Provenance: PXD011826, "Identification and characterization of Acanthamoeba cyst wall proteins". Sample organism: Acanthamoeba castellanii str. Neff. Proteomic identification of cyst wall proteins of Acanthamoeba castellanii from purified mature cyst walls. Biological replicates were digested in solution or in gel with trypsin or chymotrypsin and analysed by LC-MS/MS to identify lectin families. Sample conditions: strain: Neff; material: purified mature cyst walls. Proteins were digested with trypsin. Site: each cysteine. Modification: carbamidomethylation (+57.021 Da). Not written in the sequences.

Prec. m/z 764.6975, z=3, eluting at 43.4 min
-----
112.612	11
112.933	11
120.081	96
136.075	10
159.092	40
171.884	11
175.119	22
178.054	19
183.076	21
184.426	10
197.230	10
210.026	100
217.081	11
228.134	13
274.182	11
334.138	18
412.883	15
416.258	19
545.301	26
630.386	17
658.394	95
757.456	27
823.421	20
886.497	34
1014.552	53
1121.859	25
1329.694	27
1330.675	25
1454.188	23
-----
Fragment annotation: y1 +R at 175.119, y3 +QI at 416.258, y4 +E at 545.301, y5 +L at 658.394, y6 +V at 757.456, y7 +E at 886.497, y8 +Q at 1014.552, y11 +SEV at 1329.694, b2-H2O at 183.076, internal ES at 217.081, internal VQ at 228.134, internal AFD at 334.138, immonium F at 120.081, immonium W at 159.092
Putative peptide: [+42.0106]-SAFDWANESEVQEVLEQIR - 0.90
Formula: C100H150N26O36
Theoretical neutral mass: 2291.0706 Da
Precursor mass error: +0.0 ppm
Observed mass: 2291.071 Da